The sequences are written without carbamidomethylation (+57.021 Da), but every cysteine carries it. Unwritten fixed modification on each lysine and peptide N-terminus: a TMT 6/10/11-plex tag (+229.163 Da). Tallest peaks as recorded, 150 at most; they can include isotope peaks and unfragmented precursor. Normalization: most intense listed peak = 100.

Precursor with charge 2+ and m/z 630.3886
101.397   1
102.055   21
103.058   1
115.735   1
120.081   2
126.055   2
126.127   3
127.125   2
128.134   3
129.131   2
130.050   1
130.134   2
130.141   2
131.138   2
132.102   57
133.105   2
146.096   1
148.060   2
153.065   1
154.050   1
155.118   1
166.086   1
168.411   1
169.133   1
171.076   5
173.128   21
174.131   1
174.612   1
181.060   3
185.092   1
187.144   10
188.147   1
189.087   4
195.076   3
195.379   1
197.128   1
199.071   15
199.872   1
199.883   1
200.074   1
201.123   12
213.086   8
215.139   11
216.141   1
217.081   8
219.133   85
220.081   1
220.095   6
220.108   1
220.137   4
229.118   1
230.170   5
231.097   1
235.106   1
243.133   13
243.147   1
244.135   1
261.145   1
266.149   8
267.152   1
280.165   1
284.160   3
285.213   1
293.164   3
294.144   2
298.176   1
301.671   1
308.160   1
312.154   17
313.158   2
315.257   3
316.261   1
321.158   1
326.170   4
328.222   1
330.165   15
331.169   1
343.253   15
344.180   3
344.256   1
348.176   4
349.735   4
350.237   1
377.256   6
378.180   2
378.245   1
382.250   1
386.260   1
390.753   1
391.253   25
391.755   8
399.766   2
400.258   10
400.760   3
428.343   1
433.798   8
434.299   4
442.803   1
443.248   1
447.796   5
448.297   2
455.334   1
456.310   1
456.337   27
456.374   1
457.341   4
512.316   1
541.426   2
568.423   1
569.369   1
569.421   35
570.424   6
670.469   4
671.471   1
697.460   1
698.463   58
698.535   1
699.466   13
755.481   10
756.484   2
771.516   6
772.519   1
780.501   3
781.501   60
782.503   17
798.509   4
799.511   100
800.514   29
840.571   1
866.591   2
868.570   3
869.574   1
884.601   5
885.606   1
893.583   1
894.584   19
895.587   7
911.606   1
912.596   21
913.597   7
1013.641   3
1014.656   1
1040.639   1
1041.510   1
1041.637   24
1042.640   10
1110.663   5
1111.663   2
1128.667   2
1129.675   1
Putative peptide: LLLETIESL, 99%
Molecular formula: C55[13C]4H103N10[15N]O18 | Intensity explained: 77% | Backbone bonds with an ion: 8 of 8 | Observed mass: 1258.763 Da | Order not shown by the fragments: none
Fragment matches: 102.055 (Imm-E), 103.058 (Imm-E iso1), 126.127 (reporter ion), 127.125 (reporter ion), 128.134 (reporter ion), 129.131 (reporter ion), 130.134 (reporter ion), 130.141 (reporter ion), 131.138 (reporter ion), 132.102 (y1), 133.105 (y1 iso1), 187.144 (int(TI-CO)), 188.147 (int(TI-CO) iso1), 189.087 (int(ES-CO)), 197.128 (int(TI-H2O)), 199.071 (int(ES-H2O)), 200.074 (int(ES-H2O) iso1), 201.123 (y2-H2O), 213.086 (int(ET-H2O)), 215.139 (int(TI)), 216.141 (int(TI) iso1), 217.081 (int(ES)), 219.133 (y2), 230.170 (cleaved tag), 231.097 (int(ET)), 243.133 (int(LE)), 244.135 (int(LE) iso1), 315.257 (a1), 316.261 (a1 iso1), 326.170 (int(LET-H2O)), 330.165 (y3-H2O), 331.169 (y3-H2O iso1), 343.253 (b1), 344.180 (int(LET)), 344.256 (b1 iso1), 348.176 (y3), 428.343 (a2), 443.248 (y4-H2O), 456.337 (b2), 457.341 (b2 iso1), 541.426 (a3), 569.421 (b3), 570.424 (b3 iso1), 670.469 (a4), 671.471 (a4 iso1), 698.463 (b4), 699.466 (b4 iso1), 771.516 (a5), 772.519 (a5 iso1), 781.501 (b5-H2O), 782.503 (b5-H2O iso1), 799.511 (b5), 800.514 (b5 iso1), 884.601 (a6), 885.606 (a6 iso1), 894.584 (b6-H2O), 895.587 (b6-H2O iso1), 912.596 (b6), 913.597 (b6 iso1), 1013.641 (a7), 1041.637 (b7), 1042.640 (b7 iso1), 1110.663 (b8-H2O), 1111.663 (b8-H2O iso1), 1128.667 (b8), 1129.675 (b8 iso1)

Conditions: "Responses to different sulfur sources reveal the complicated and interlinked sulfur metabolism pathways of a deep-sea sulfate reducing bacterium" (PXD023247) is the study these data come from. Derived from Oceanidesulfovibrio marinus. Sample conditions: run type: fraction series; strain: CS1; material: cells. The digestion used trypsin. Acquisition details: instrument Q Exactive Plus, fragmentation HCD.